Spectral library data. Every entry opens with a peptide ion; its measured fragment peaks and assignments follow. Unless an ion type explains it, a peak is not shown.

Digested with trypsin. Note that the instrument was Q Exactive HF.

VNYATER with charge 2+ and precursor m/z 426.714
mz:72.081 intensity:100 assignment:imm(V)
mz:639.309 intensity:38 assignment:y5
mz:214.118 intensity:32 assignment:b2
mz:405.209 intensity:22 assignment:y3
mz:476.246 intensity:21 assignment:y4
mz:175.119 intensity:18 assignment:y1
mz:158.093 intensity:15 assignment:y1-NH3
mz:197.092 intensity:15 assignment:b2-NH3
mz:136.076 intensity:10 assignment:imm(Y)
mz:753.354 intensity:8 assignment:y6
mz:87.056 intensity:7 assignment:imm(N)
mz:186.125 intensity:6 assignment:a2
mz:102.055 intensity:5 assignment:imm(E)
mz:360.154 intensity:5 assignment:b3-NH3
mz:84.045 intensity:5 assignment:imm(E-H2O)
mz:388.184 intensity:2 assignment:y3-NH3
mz:736.328 intensity:2 assignment:y6-NH3
mz:304.163 intensity:2 assignment:y2
Reliability: confident, 99%

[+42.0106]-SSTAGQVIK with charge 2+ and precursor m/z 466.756
mz:86.097 intensity:100 assignment:imm(L/I)
mz:615.383 intensity:35 assignment:y6
mz:147.113 intensity:31 assignment:y1
mz:544.346 intensity:25 assignment:y5
mz:72.081 intensity:24 assignment:imm(V)
mz:129.102 intensity:22 assignment:y1-H2O
mz:300.118 intensity:18 assignment:b3-H2O
mz:186.087 intensity:17 assignment:internal GQ
mz:130.086 intensity:16 assignment:y1-NH3
mz:260.197 intensity:13 assignment:y2
mz:130.050 intensity:11 assignment:b1
mz:285.156 intensity:10 assignment:internal GQV
mz:102.055 intensity:10 assignment:a1
mz:199.071 intensity:10 assignment:b2-H2O
mz:84.081 intensity:10 assignment:imm(K-NH3)
mz:74.061 intensity:9 assignment:imm(T)
mz:189.087 intensity:6 assignment:a2
mz:257.124 intensity:6 assignment:internal AGQ
mz:716.429 intensity:6 assignment:y7
mz:371.156 intensity:6 assignment:b4-H2O
mz:359.265 intensity:5 assignment:y3
mz:356.195 intensity:5 assignment:internal AGQV
Reliability: confident, 99%